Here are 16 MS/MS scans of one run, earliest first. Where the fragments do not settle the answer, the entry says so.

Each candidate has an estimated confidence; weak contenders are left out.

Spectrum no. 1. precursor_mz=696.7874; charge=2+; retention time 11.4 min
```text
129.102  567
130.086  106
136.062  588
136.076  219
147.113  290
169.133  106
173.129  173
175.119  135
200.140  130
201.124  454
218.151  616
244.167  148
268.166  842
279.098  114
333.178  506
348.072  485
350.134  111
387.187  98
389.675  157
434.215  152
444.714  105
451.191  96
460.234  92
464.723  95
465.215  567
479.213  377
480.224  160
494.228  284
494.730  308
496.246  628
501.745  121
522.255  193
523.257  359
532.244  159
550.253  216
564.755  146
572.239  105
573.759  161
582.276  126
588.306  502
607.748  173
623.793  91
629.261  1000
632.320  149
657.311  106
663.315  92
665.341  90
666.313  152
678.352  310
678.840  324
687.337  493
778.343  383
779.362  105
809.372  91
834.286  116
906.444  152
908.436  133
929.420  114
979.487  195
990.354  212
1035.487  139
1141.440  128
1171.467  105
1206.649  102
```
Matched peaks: no ion series assigned
Match: no confident match

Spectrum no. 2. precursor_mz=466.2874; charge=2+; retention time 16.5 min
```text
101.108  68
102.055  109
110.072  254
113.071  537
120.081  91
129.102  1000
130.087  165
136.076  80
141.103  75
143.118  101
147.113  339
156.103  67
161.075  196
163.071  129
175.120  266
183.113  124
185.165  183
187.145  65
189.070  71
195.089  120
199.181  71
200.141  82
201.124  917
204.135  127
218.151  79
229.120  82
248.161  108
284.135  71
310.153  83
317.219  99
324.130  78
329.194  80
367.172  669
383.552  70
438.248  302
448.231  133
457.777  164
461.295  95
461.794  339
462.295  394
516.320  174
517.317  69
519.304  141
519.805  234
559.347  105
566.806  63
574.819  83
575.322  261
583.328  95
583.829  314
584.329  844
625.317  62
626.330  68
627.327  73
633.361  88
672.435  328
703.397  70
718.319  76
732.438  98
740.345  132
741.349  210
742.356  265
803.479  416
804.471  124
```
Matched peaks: no ion series assigned
Match: unassigned

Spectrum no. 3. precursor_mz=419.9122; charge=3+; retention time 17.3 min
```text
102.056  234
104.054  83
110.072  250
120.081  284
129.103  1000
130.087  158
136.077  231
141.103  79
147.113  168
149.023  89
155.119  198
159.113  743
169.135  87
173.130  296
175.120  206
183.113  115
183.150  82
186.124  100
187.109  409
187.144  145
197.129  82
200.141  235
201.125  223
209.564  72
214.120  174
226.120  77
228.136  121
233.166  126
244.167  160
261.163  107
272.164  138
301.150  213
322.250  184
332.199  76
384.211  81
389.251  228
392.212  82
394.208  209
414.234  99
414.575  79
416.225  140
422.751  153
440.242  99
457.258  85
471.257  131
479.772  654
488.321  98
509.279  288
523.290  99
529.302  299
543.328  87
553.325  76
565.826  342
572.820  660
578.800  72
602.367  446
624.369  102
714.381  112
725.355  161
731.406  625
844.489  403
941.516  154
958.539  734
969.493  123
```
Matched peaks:
ion	m/z
y1	147.11
y2++	159.11
y4	602.37
y5	731.41
y6	844.49
y6++	422.75
b2	186.12
b4	414.23
b8++	471.26
y1-H2O	129.10
y1-NH3	130.09
y5-NH3	714.38
Imm-E	102.06
Match: GKVEIEERK(ac)K
Estimated confidence: highly likely
Organism: Nitratidesulfovibrio vulgaris

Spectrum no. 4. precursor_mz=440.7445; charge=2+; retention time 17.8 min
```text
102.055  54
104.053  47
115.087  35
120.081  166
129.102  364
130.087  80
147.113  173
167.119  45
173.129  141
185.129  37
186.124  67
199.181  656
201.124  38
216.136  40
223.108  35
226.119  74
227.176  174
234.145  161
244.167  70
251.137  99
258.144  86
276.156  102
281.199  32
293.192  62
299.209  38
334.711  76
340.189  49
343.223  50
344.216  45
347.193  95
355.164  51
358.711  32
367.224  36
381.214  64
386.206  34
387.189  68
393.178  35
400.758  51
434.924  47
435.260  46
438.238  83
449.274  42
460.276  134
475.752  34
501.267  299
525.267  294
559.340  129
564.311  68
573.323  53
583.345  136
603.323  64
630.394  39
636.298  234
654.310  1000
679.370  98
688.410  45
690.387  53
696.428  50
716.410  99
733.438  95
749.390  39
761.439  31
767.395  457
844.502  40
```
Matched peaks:
ion	m/z
y1	147.11
y2	234.15
y3	381.21
y4	438.24
y5	525.27
y6	654.31
y7	767.40
b2	227.18
y1-H2O	129.10
y1-NH3	130.09
y2-H2O	216.14
y6-H2O	636.30
y7-H2O	749.39
a2	199.18
internal LESG	387.19
Imm-E	102.06
Imm-F	120.08
Match: LLESGFSK
Estimated confidence: almost certain
Organism: Methanococcus maripaludis
Probable second peptide in the scan: KLKPYMVLAEK/3 at m/z 440.60, with y2 276.16, y3 347.19, y4 460.28, b5 630.39, y6 690.39, b6 761.44

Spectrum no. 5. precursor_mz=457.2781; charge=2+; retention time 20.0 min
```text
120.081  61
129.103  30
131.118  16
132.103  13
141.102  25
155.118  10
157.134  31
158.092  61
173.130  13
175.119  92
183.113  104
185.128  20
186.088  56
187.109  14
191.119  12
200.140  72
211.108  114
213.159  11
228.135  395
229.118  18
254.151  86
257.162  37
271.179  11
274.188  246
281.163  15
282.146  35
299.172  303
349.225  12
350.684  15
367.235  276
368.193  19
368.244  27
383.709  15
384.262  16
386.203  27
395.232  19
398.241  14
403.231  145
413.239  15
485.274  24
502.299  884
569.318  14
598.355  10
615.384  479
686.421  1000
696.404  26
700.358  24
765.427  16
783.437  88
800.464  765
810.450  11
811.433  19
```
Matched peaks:
ion	m/z
y1	175.12
y2	274.19
y3	403.23
y4	502.30
y5	615.38
y6	686.42
y7	800.46
b2	228.14
b3	299.17
y1-NH3	158.09
y2-NH3	257.16
y3-NH3	386.20
y4-NH3	485.27
y5-NH3	598.36
y7-NH3	783.44
b2-NH3	211.11
b3-H2O	281.16
b3-NH3	282.15
b4-NH3	395.23
a2	200.14
a3	271.18
internal AI-CO	157.13
internal AI	185.13
internal NA	186.09
internal IV	213.16
internal VE	229.12
internal NAIV	398.24
internal AIVE	413.24
Match: INAIVEVR
Estimated confidence: almost certain
Organism: Methanococcus maripaludis

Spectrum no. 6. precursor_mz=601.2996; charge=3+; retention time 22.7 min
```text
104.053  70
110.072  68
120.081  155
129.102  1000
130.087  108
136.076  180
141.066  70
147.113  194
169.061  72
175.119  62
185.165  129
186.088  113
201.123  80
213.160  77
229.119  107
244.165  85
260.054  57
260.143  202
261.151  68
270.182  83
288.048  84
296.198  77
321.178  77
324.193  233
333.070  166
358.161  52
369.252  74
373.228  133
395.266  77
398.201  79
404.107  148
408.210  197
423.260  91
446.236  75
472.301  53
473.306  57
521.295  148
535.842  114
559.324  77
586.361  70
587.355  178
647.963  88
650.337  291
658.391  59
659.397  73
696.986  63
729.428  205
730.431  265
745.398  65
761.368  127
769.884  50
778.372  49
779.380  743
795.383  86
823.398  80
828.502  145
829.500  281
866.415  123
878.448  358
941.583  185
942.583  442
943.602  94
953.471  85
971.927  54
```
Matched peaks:
ion	m/z
y1	147.11
y6	795.38
y7	866.42
b7	823.40
y1-H2O	129.10
y1-NH3	130.09
Imm-M	104.05
Imm-H	110.07
Match: HKEEEGLLAEMKEMK
Estimated confidence: more likely than not
Probable second peptide in the scan: MKLVAVLNANK/2 at m/z 600.86, with b2 260.14, b3 373.23, y4 446.24, y5 559.32, y6 658.39, y7 729.43, y9 941.58

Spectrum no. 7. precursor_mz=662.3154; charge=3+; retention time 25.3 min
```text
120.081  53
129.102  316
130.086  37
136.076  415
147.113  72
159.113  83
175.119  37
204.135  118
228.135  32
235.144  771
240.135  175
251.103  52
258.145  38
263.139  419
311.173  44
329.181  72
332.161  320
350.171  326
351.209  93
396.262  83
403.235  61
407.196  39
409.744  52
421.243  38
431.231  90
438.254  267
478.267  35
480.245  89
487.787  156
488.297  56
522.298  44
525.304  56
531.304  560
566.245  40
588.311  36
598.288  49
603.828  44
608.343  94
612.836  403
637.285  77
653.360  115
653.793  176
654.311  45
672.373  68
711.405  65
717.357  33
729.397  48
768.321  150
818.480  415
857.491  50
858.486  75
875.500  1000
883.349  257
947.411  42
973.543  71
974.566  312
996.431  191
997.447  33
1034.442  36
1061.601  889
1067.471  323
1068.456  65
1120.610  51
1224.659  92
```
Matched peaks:
ion	m/z
y1	175.12
y5	588.31
y6	717.36
y8	947.41
y9	1034.44
y6-H2O++	350.17
a2	129.10
Imm-F	120.08
Imm-Y	136.08
Match: GVFEKYNLSDDEGNEIR
Estimated confidence: about even
Probable second peptide in the scan: VYSVGPLKEFGK/2 at m/z 662.37, with y1 147.11, y2 204.14, b2 263.14, y4 480.25, y5 608.34, y7 818.48, y8 875.50, b9 973.54, y9 974.57, y10 1061.60, b10 1120.61, y11 1224.66

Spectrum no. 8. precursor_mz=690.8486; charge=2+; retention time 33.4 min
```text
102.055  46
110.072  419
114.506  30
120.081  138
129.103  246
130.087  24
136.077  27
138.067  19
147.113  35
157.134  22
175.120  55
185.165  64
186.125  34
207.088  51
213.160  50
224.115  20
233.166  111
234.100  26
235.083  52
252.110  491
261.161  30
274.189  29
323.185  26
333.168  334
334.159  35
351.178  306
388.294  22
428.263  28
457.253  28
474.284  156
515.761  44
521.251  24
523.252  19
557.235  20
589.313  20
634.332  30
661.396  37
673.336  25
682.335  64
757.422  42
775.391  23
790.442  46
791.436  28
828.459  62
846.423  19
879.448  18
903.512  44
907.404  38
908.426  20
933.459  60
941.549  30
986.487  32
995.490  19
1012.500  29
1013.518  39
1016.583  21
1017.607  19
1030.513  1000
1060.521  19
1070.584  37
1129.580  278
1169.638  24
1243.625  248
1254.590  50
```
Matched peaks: no ion series assigned
Match: no confident match

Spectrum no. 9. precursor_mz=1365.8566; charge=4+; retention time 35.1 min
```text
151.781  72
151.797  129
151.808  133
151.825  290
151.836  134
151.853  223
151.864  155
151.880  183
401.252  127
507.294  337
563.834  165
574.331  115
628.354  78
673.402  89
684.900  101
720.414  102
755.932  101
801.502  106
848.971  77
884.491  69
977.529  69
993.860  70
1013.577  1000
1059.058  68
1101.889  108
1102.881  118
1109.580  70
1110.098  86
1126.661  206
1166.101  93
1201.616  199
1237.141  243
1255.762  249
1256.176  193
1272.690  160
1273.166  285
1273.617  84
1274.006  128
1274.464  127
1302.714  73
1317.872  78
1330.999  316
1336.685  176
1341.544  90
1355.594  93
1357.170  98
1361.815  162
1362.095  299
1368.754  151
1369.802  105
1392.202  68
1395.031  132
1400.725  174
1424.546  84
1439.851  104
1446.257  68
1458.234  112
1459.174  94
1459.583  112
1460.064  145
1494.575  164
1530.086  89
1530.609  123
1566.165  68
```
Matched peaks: no ion series assigned
Match: no peptide assigned

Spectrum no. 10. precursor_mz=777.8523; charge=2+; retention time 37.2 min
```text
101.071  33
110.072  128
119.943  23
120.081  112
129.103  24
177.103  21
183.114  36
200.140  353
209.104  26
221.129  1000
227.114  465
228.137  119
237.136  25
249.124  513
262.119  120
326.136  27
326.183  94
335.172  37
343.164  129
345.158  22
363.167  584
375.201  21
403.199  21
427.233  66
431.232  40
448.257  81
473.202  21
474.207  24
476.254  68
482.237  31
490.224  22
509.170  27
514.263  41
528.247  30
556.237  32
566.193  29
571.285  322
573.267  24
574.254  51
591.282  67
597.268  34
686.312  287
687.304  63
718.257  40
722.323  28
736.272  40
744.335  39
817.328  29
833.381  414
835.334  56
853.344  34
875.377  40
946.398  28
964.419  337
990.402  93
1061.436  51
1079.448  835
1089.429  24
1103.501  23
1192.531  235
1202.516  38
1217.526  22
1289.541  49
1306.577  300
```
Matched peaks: no ion series assigned
Match: no confident match

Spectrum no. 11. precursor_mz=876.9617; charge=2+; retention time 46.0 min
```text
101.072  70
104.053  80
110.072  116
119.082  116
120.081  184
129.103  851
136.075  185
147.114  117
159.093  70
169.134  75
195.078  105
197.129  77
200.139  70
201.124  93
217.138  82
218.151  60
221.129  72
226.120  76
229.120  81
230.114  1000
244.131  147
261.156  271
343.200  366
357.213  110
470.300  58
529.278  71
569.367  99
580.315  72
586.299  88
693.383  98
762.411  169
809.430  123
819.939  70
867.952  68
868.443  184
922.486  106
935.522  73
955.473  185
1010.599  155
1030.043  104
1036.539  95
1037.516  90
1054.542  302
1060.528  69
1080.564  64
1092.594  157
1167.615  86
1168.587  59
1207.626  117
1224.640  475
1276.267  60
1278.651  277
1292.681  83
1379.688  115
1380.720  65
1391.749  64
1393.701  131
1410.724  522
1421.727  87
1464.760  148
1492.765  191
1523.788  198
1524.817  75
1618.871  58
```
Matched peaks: no ion series assigned
Match: not identified

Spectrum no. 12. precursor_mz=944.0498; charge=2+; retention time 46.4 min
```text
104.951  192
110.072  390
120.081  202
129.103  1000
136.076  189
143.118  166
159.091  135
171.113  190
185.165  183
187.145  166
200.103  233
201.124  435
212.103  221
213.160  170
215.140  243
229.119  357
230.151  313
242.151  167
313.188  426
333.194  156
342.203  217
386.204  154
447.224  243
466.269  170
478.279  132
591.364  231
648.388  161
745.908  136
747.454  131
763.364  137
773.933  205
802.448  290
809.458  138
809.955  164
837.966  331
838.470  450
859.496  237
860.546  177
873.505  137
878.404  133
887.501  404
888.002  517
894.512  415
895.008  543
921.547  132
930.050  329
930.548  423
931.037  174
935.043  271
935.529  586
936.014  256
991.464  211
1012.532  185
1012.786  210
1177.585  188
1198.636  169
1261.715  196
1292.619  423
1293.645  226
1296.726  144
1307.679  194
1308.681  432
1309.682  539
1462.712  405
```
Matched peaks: no ion series assigned
Match: unknown

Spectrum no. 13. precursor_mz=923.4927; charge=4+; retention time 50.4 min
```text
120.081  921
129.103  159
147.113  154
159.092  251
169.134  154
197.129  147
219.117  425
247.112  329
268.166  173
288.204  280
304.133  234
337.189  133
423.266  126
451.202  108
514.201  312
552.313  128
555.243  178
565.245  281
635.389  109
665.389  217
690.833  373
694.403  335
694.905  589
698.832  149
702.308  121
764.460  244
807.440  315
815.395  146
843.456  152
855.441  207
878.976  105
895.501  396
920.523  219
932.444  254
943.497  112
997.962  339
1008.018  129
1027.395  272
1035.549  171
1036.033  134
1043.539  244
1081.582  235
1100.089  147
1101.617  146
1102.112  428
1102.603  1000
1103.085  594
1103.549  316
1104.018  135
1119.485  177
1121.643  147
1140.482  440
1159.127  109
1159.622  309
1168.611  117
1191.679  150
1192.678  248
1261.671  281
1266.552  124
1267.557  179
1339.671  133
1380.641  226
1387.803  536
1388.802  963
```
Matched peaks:
ion	m/z
y1	147.11
y5	635.39
y7	807.44
y8	920.52
y11	1191.68
y13	1387.80
y13++	694.40
y1-H2O	129.10
y10-NH3++	552.31
Imm-F	120.08
Match: MLGDQLLK(ac)MVGFNPDNIDFIPVASLLGDNVFKK
Estimated confidence: about even
Could also be: (ac)-MLGDQLLKMVGFNPDNIDFIPVASLLGDNVFKK, less likely

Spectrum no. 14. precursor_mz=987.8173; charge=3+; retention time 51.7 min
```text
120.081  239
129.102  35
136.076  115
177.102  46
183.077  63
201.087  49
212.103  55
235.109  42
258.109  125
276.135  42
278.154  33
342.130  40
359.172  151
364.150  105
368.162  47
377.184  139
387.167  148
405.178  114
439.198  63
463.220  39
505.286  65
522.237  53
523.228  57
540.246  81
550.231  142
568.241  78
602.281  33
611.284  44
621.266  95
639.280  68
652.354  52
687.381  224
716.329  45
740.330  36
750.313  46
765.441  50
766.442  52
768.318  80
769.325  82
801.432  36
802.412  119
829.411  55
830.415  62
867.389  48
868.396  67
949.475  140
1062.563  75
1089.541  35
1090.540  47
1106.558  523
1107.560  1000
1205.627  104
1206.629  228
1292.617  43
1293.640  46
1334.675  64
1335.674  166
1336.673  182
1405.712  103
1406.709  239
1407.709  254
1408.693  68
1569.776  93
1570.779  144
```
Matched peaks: no ion series assigned
Match: none found
Some peaks fit a peptide that may have been co-isolated: EAGFYAEVPEDLFNLMK/2 at m/z 986.98, with b2 201.09, b3 258.11, y2 278.15, b4 405.18, b5 568.24, b6 639.28, b7 768.32, b8 867.39, y9 1106.56, y10 1205.63, y11 1334.68, y12 1405.71

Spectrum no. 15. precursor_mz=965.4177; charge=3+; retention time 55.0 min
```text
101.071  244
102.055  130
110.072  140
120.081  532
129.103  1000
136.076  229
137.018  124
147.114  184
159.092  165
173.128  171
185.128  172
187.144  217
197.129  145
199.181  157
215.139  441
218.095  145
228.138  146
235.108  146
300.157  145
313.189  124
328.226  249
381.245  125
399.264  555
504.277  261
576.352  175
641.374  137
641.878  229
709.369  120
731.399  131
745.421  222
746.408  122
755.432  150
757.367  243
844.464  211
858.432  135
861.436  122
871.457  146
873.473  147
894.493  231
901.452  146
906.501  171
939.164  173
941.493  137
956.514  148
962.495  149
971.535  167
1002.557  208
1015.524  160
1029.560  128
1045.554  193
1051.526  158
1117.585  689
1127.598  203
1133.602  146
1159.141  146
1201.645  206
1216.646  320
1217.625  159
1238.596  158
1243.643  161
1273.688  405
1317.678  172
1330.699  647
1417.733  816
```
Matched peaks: no ion series assigned
Match: no confident match

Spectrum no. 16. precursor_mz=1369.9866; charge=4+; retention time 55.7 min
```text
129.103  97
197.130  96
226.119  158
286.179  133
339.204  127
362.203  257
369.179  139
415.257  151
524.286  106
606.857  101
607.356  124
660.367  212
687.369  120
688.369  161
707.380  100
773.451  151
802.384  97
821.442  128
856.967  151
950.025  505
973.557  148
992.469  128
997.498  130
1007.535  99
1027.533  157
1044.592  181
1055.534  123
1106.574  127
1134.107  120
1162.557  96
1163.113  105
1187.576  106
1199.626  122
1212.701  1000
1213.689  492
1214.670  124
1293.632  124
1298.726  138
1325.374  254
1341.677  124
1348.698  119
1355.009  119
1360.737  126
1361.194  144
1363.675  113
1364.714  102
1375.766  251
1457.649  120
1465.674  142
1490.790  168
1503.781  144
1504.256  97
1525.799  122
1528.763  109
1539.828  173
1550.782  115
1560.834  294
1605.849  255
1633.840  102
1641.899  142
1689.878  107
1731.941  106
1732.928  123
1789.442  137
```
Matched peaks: no ion series assigned
Match: not identified

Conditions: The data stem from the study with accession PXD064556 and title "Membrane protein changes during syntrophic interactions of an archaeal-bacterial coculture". Species in the dataset: Nitratidesulfovibrio vulgaris str. Hildenborough and Methanococcus maripaludis S2. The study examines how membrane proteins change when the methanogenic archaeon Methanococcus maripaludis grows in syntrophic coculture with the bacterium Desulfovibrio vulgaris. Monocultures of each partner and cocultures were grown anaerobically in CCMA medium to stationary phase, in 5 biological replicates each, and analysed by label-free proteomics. Conditions of this sample: treatment: monoculture; material: whole cells; medium: CCMA medium, anaerobic, 37 °C; time: stationary phase. Peptides were generated by digestion with trypsin. For these measurements the instrument was Orbitrap Exploris 480 and fragmentation was done by HCD.